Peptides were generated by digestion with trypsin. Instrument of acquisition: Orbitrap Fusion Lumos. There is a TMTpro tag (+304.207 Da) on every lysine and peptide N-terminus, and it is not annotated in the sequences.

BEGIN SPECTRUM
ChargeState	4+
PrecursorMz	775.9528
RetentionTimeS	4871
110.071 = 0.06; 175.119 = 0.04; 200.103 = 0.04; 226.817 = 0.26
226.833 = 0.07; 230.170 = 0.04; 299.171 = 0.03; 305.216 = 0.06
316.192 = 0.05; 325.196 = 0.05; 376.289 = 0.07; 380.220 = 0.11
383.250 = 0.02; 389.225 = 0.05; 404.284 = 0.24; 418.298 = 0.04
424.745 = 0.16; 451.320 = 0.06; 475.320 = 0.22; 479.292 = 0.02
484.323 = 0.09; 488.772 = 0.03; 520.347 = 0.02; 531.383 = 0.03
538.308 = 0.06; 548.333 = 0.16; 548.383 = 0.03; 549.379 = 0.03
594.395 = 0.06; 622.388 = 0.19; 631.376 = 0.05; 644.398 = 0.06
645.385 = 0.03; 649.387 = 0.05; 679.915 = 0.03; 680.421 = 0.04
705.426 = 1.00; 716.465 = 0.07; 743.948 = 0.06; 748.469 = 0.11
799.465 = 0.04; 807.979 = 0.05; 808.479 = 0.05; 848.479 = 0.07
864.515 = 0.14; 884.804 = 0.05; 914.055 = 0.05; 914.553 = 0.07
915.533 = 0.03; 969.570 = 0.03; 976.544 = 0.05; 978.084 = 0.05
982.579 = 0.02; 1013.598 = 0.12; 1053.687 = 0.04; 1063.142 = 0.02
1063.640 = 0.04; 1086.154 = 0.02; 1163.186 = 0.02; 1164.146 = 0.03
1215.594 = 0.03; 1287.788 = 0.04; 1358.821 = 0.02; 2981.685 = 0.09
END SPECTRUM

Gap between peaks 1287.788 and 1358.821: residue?
Between the peaks lies a gap of 71.033, matching alanine (A), for which the residue mass is 71.037.

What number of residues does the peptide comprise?
Residue count: 23.

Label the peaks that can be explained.
175.119 -> y1 +R; 484.323 -> y4 +PLV; 1053.687 -> y6 +HK; 1287.788 -> y8 +YA; 644.398 -> y8 2+; 1358.821 -> y9 +A; 679.915 -> y9 2+; 743.948 -> y10 2+ +Q; 807.979 -> y11 2+ +Q; 864.515 -> y12 2+ +L; 914.055 -> y13 2+ +V; 978.084 -> y14 2+ +Q; 1013.598 -> y15 2+ +A; 1063.142 -> y16 2+ +V; 548.333 -> b3 +SGV; 649.387 -> b4 +T; 848.479 -> b6 +QA; 976.544 -> b7 +Q; 799.465 -> y11-NH3 2+; 969.570 -> y14-NH3 2+; 631.376 -> b4-H2O; 520.347 -> a3; 299.171 -> int AQV; 110.071 -> imm. H; 305.216 -> cleaved tag; 680.421 -> y9 2+ 13C; 808.479 -> y11 2+ 13C; 914.553 -> y13 2+ 13C; 1063.640 -> y16 2+ 13C

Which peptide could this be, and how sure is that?
SGVTQAQVAQVLQQAYAHKPLVR
P(correct): 99%
Alternative assignments: -

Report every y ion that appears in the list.
y1, y4, y6, y8, y9, y10, y11, y12, y13, y14, y15 and y16.

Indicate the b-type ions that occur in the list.
b3, b4, b6 and b7.

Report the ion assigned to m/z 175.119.
m/z 175.119 represents y1, namely the last residue (R), charge 1+.